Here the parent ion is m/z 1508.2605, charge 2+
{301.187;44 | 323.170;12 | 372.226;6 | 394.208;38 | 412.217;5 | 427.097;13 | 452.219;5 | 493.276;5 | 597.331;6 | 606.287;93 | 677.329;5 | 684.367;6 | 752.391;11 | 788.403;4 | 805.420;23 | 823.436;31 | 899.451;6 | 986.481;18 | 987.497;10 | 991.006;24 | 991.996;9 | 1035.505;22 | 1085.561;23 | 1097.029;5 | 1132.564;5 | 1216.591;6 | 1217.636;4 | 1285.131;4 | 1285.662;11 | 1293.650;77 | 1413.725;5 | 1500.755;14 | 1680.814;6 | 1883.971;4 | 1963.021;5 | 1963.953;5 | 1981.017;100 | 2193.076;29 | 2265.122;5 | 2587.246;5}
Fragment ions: y3 = 301.19 | y4 = 372.23 | y7 = 597.33 | y8 = 684.37 | y11 = 899.45 | y12 = 986.48 | y13 = 1085.56 | y15 = 1285.66 | y17 = 1413.73 | y18 = 1500.76 | y23 = 1883.97 | y24 = 1981.02 | y24(2+) = 991.01 | y26 = 2193.08 | y26(2+) = 1097.03 | y29(2+) = 1216.59 | y31(2+) = 1293.65 | b9 = 752.39 | b10 = 823.44 | b12 = 1035.51 | b13 = 1132.56 | y24-18 = 1963.02 | y24-17 = 1963.95 | y31-17(2+) = 1285.13 | b5-18 = 412.22 | b10-18 = 805.42 | internal-APGP = 323.17 | internal-PGPAA = 394.21
Potential peptides:
* VTASAPGPAAPDPPGTGASGATVVSGSASGPAAPGK | 90%
Modified residues: none; Bond coverage: 16 of 35; From protein: Transcription initiation factor TFIID subunit 5 (TAF5, Q15542); Location: 151-186; Residues whose order the peaks leave open: V1-A5, P6-G7, P8-A9, P11-D12, P14-A18, G20-A21, T22-V23, G26-A28, G30-A32, P34-K36

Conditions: Sample organism: Homo sapiens. Digestion enzyme: trypsin. Precursors were fragmented using HCD.